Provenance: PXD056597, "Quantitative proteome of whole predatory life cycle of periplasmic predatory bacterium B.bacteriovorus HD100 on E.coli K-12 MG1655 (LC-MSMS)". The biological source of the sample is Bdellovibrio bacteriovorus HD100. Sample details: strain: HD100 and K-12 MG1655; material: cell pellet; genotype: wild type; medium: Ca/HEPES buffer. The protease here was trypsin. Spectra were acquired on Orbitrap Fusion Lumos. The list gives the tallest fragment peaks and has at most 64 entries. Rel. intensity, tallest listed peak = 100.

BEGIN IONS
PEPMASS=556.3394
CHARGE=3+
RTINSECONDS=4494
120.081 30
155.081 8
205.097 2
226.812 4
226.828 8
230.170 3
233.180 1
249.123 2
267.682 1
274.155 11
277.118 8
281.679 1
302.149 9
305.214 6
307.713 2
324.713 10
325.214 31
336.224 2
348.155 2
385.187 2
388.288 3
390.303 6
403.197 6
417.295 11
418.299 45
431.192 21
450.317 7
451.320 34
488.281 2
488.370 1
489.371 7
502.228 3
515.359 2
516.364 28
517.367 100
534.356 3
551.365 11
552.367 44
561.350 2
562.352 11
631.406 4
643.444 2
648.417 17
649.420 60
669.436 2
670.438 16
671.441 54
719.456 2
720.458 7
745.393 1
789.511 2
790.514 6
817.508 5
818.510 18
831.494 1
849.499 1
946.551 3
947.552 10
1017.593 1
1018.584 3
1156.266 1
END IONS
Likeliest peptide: (+304.21)-LVPGFEAPTK(+304.21)
Reliability: 0.99
Chemical formula: C66[13C]14H129N13[15N]4O20 | Monoisotopic mass: 1665.9951 Da | Error: +0.8 ppm | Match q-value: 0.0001 | Measured neutral mass: 1665.996 Da | Order not fixed by the main ion series: P3-G4
Labelled peaks:
m/z 120.08: imm F
m/z 155.08: int(PG)
m/z 205.10: int(GF)
m/z 249.12: int(FE-CO)
m/z 267.68: y2-H2O(2+)
m/z 277.12: int(FE)
m/z 302.15: int(PGF)
m/z 305.21: intact tag
m/z 325.21: y3(2+)
m/z 348.16: int(FEA)
m/z 390.30: a1
m/z 418.30: b1
m/z 431.19: int(PGFE)
m/z 451.32: y1
m/z 489.37: a2
m/z 502.23: int(PGFEA)
m/z 517.37: b2
m/z 534.36: y2-H2O
m/z 552.37: y2
m/z 631.41: y3-H2O
m/z 643.44: a4
m/z 649.42: y3
m/z 671.44: b4
m/z 720.46: y4
m/z 790.51: a5
m/z 818.51: b5
m/z 831.49: y5-H2O
m/z 849.50: y5
m/z 947.55: b6
m/z 1018.58: b7